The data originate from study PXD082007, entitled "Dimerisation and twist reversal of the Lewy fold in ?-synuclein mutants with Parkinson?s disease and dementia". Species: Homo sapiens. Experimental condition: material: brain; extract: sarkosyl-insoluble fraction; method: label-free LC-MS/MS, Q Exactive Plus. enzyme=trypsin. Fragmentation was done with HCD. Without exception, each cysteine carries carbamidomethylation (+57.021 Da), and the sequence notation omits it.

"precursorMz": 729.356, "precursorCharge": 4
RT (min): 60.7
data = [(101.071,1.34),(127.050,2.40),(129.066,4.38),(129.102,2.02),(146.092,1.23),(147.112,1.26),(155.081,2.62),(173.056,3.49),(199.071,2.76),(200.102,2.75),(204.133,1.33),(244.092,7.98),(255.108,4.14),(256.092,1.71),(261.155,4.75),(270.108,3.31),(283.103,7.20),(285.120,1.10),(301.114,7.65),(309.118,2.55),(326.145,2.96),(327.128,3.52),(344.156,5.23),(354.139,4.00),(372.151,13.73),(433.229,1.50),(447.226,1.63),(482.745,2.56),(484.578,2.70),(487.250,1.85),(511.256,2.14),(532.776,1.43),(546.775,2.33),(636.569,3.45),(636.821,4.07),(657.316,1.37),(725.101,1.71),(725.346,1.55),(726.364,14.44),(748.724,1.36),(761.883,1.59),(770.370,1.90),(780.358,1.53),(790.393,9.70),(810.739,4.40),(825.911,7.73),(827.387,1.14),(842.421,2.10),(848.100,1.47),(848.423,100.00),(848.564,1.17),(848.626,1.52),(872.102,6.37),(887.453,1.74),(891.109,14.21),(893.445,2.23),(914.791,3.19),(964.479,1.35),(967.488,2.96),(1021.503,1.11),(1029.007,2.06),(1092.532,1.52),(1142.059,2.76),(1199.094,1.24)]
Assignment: GDAGAP[Oxidation]GERGPP[Oxidation]GLAGAP[Oxidation]GLRGGAGP[Oxidation]P[Oxidation]GPEGGK, likely
Measured neutral mass: 2913.395 Da
Fragment annotation: y1 +K (147.11), y2 +G (204.13), y3 +G (261.16), y5 +PE (487.25), y7 +P[Oxidation]G (657.32), y8 +P[Oxidation] (770.37), y9 +G (827.39), y16²⁺ (726.36), y16³⁺ (484.58), y17²⁺ +A (761.88), y18²⁺ +G (790.39), y19²⁺ +A (825.91), y22²⁺ +P[Oxidation]GL (967.49), y25³⁺ +RGP (748.72), y27³⁺ +GE (810.74), y28³⁺ +P[Oxidation] (848.42), y29³⁺ +A (872.10), y30³⁺ +G (891.11), y31³⁺ +A (914.79), b2 +GD (173.06), b3 +A (244.09), b4 +G (301.11), b5 +A (372.15), y1-H2O (129.10), b4-H2O (283.10), b5-H2O (354.14), b18-NH3²⁺ (780.36), a5 (344.16), p-NH3⁴⁺ (725.10), internal AG-CO (101.07), internal AG (129.07), internal GP (155.08), internal AGA (200.10), p-NH3⁴⁺ iso1 (725.35)